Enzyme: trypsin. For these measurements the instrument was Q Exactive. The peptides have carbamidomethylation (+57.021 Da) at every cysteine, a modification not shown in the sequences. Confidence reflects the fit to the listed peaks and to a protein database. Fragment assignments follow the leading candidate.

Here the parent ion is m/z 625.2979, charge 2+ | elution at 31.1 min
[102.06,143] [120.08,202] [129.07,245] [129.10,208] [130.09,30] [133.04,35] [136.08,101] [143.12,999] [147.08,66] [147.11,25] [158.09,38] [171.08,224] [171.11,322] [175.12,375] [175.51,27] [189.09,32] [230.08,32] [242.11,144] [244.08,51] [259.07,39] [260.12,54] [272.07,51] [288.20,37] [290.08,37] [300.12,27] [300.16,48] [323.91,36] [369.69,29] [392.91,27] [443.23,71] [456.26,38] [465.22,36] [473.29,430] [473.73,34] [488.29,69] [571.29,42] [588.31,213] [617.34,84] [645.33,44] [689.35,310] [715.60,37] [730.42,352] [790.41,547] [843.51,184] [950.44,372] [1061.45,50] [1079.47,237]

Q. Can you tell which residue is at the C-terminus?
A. R = arginine.

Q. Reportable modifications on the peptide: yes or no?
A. No modification to report.

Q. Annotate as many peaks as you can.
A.
y1 +R	175.12
y2 +L	288.20
y4 +NA	473.29
y5 +D	588.31
y6 +T	689.35
y7 +T	790.41
y8 +C	950.44
y9 +E	1079.47
b2 +GI	171.11
b3 +E	300.16
y1-17	158.09
y4-17	456.26
y5-17	571.29
a2	143.12
internal-DN	230.08
internal-EC-18	272.07
internal-EC	290.08
Imm-E	102.06
Imm-C(cam)	133.04

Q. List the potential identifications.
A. GIECTTDNALR
P(correct): 99%
Likely interfering peptide: TSAFIIEGQKR, 2+, precursor 625.35. Ions: b2 189.09, b3 260.12, y4 488.29, y5 617.34, y6 730.42, y7 843.51